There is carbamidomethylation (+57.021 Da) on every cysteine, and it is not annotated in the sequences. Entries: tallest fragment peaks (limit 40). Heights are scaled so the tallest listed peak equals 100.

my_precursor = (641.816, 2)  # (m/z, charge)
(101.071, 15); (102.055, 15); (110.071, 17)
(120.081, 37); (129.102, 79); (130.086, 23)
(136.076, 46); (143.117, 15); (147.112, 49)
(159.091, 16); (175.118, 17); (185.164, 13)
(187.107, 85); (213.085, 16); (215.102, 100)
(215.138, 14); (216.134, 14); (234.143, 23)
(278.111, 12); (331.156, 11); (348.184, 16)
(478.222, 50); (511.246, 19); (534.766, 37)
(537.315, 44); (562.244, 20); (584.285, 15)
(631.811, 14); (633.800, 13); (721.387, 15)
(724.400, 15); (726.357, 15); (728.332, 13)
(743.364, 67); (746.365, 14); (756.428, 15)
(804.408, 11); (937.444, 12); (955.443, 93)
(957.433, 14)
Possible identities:
1. DVLPDPIYNSK with a sodium ion in place of a proton (+21.982 Da) (unlocalised) (strong, 90%)
From protein: Small ribosomal subunit protein uS7 (rpsG, A0ABN3ZGN3); Protein positions: 11-21
Assignments:
m/z 129.10: y1-H2O
m/z 130.09: y1-NH3
m/z 136.08: imm. Y
m/z 147.11: y1
m/z 187.11: a2
m/z 215.10: b2
m/z 216.13: y2-H2O
m/z 234.14: y2
m/z 278.11: internal-YN
m/z 331.16: y3-NH3
m/z 348.18: y3
m/z 478.22: y8^2+
m/z 511.25: y4
m/z 534.77: y9^2+
m/z 562.24: b5
m/z 721.39: y6
m/z 955.44: y8

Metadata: Species: Bacillus atrophaeus ATCC 9372. Sample details: strain: ATCC 9372; material: spores; extract: SDS-PAGE single band, trypsin digest. Peptides were produced with trypsin as the protease. Spectra from Q Exactive HF.